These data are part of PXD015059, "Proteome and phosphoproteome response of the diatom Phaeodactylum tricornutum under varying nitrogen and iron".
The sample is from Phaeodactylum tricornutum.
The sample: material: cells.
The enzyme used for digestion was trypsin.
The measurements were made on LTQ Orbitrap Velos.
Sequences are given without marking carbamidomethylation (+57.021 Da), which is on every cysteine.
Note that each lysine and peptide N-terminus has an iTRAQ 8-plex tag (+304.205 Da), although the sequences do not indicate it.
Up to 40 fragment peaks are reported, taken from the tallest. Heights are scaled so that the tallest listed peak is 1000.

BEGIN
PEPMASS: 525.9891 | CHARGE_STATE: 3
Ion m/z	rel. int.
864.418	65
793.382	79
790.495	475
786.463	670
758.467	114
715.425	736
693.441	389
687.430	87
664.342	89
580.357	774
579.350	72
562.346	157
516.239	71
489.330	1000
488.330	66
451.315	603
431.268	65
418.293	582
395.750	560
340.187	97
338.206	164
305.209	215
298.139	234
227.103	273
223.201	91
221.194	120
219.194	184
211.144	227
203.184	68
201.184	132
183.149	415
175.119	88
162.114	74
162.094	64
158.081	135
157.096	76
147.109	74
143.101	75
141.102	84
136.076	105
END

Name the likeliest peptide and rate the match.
{"IAPEAPLEK": "high, 99%"}

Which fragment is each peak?
183.149 -> internal-PL-CO; 211.144 -> internal-PL; 227.103 -> internal-PE; 298.139 -> internal-APE; 305.209 -> cleaved tag; 340.187 -> internal-PLE; 395.750 -> y4^2; 418.293 -> b1; 431.268 -> y5^2; 451.315 -> y1; 489.330 -> b2; 562.346 -> y2-H2O; 580.357 -> y2; 687.430 -> a4; 693.441 -> y3; 715.425 -> b4; 758.467 -> a5; 786.463 -> b5; 790.495 -> y4

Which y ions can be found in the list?
y1, y2, y3, y4 and y5.